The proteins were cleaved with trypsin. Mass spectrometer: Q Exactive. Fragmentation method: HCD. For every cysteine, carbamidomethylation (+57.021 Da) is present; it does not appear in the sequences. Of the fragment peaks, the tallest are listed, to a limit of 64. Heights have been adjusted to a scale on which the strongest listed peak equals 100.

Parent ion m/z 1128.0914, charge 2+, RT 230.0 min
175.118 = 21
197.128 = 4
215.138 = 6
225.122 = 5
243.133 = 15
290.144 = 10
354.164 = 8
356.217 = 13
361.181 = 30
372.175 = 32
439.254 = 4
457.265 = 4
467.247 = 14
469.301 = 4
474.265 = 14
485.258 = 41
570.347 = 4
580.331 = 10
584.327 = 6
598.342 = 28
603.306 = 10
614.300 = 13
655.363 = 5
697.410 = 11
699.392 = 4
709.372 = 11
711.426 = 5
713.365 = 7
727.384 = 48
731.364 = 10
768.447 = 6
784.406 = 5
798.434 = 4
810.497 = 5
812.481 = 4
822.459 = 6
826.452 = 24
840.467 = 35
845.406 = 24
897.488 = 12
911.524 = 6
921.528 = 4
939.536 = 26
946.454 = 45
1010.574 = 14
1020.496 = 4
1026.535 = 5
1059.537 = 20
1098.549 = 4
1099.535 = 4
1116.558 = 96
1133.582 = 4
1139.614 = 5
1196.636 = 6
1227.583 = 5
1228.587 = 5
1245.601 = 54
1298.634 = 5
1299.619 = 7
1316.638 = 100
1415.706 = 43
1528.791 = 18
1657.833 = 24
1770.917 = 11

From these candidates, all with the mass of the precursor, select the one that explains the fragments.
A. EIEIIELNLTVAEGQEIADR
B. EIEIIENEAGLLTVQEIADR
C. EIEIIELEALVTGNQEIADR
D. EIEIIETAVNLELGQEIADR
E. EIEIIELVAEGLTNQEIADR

E
b and y ions matched: 16 for A, 15 for B, 17 for C, 14 for D and 26 for E.

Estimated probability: 0.99
Labelled peaks: 175.118 [y1] | 215.138 [a2] | 225.122 [b2-H2O] | 243.133 [b2] | 290.144 [y2] | 354.164 [b3-H2O] | 356.217 [int(IEI)] | 361.181 [y3] | 372.175 [b3] | 457.265 [a4] | 467.247 [b4-H2O] | 469.301 [int(IEII)] | 474.265 [y4] | 485.258 [b4] | 570.347 [a5] | 580.331 [b5-H2O] | 598.342 [b5] | 603.306 [y5] | 614.300 [y11-H2O^2] | 699.392 [a6] | 709.372 [b6-H2O] | 727.384 [b6] | 731.364 [y6] | 822.459 [b7-H2O] | 840.467 [b7] | 845.406 [y7] | 921.528 [b8-H2O] | 939.536 [b8] | 946.454 [y8] | 1010.574 [b9] | 1059.537 [y9] | 1098.549 [y10-H2O] | 1099.535 [y10-NH3] | 1116.558 [y10] | 1139.614 [b10] | 1196.636 [b11] | 1227.583 [y11-H2O] | 1228.587 [y11-H2O+i] | 1245.601 [y11] | 1298.634 [y12-H2O] | 1299.619 [y12-NH3] | 1316.638 [y12] | 1415.706 [y13] | 1528.791 [y14] | 1657.833 [y15] | 1770.917 [y16]